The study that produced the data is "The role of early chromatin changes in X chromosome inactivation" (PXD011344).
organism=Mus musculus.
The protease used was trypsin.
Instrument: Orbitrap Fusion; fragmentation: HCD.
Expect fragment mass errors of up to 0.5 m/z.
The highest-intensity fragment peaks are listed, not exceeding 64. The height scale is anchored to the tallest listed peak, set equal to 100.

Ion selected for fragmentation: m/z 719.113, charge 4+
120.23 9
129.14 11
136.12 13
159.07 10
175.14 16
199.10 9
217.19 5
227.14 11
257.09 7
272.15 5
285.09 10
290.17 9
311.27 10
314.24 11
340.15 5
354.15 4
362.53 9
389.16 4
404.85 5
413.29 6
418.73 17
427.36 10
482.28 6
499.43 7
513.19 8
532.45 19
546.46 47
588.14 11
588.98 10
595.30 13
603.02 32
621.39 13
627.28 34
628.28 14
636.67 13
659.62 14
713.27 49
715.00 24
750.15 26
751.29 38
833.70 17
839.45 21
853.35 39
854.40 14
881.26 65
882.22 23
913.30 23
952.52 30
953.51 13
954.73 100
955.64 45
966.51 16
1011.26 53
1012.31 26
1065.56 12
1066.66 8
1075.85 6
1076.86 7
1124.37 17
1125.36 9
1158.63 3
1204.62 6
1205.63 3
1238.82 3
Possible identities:
  HFNNNPEIFGSQKRPIVEFSLEDR | 0.99
Mods: none
Intensity explained: 46%
Bond coverage: 10 of 23
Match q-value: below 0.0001
Protein: RNA-binding protein 28 (Rbm28, Q8CGC6)
Residues: 549-572
Taxon: Mus musculus
Residues the ladder does not order: H1-F2, G10-R14, P15-E22
Matched peaks:
* 954.73 = y16^2
* 881.26 = y15^2
* 1011.26 = y17^2
* 853.35 = b7
* 627.28 = b5
* 603.02 = y10^2
* 715.00 = parent-18^4
* 1124.37 = y19^2
* 175.14 = y1
* 966.51 = b8
* 628.28 = b5+i
* 854.40 = b7+i
* 636.67 = y16^3
* 314.24 = b5^2
* 427.36 = b7^2
* 285.09 = b2
* 120.23 = imm(F)
* 290.17 = y2
* 513.19 = b4
* 1204.62 = y10
* 1075.85 = y18^2
* 272.15 = y2-18
* 1205.63 = y10+i